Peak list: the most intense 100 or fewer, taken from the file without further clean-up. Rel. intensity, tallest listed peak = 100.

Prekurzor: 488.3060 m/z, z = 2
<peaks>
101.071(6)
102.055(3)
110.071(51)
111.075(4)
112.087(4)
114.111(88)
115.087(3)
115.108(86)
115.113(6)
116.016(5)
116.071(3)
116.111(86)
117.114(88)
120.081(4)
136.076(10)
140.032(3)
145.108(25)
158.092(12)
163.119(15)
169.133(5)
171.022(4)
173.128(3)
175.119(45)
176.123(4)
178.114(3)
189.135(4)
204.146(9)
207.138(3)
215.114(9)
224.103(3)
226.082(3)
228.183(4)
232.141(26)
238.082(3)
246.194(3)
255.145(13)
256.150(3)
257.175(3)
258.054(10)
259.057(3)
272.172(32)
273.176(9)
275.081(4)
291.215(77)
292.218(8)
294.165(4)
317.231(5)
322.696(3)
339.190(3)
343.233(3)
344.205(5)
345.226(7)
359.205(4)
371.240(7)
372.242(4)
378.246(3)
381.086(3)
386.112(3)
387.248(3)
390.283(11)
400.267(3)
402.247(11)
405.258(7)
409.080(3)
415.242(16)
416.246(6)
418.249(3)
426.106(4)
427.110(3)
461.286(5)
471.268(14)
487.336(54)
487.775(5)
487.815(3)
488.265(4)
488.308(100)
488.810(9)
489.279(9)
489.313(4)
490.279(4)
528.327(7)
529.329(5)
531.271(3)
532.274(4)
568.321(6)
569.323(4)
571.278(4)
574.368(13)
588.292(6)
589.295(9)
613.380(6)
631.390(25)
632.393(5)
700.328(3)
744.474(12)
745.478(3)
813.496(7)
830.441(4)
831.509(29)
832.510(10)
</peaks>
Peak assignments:
* 291.215 = y1 +K(+144.10)
* 390.283 = y2 +V
* 574.368 = y4 +SP
* 631.390 = y5 +G
* 744.474 = y6 +I
* 232.141 = b1 +(+144.10)-S
* 345.226 = b2 +I
* 402.247 = b3 +G
* 613.380 = y5-H2O
* 471.268 = b4-H2O
* 568.321 = b5-H2O
* 204.146 = a1
* 317.231 = a2
* 488.308 = parent++
* 145.108 = whole tag
* 114.111 = tag reporter
* 115.108 = tag reporter
* 115.113 = tag reporter
* 116.111 = tag reporter
* 117.114 = tag reporter
* 292.218 = y1 isotope
* 488.810 = parent++ isotope
* 489.313 = parent++ 2nd isotope
* 569.323 = b5-H2O isotope
* 632.393 = y5 isotope
* 745.478 = y6 isotope
Assignment: (+144.10)-SIGSPVK(+144.10)
Probability: 0.90
Next best: nothing close
Mods: an iTRAQ 4-plex tag on the N-terminus and an iTRAQ 4-plex tag on K7 | Monoisotopic mass: 974.6004 Da | Mass error: -3.0 ppm | Share of listed intensity explained: 57% | Bonds covered: 5 of 6 | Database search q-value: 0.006 | Taxon: Mus musculus

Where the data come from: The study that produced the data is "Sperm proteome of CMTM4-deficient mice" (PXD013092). Derived from Mus musculus. Sample details: material: sperm; itraq mix: Cmtm4 knockout and wild type. The peptides result from digestion with trypsin. Instrument of acquisition: Q Exactive.